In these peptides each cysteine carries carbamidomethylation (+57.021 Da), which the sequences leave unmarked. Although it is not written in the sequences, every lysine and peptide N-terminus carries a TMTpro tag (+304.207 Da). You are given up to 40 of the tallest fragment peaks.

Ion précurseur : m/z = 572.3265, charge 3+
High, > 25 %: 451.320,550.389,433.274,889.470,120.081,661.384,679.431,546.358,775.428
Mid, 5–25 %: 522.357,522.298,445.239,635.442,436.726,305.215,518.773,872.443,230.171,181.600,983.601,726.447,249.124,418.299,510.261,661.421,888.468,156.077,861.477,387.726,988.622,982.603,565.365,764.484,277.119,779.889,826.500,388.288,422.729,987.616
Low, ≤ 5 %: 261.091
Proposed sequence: QLDNNFEVK - 0.99
Calculated monoisotopic mass: 1713.9547 Da; Explained intensity: 69%; Bonds covered: 8 of 8; Protein match: Pre-mRNA-processing factor 19 (Prpf19, Q99KP6); Position in protein: 431-439; Measured neutral mass: 1713.958 Da; Peptide ends: one end was not made by the enzyme; Order not shown by the fragments: none
Ions assigned:
451.32  y1
550.39  y2
433.27  b1
889.47  b5
120.08  Imm-F
661.38  b3
679.43  y3
546.36  b2
775.43  b4
305.22  whole tag
872.44  b5-17
249.12  internal-FE-28
661.42  y3-18
861.48  a5
277.12  internal-FE
826.50  y4

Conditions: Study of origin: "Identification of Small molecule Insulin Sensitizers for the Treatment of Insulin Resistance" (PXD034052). Taxon: Mus musculus. Sample conditions: multiplex: pooled TMTpro-16plex channels of mixed experimental conditions. The peptides come from proteins digested with trypsin. MS/MS on Orbitrap Eclipse, fragmentation by HCD.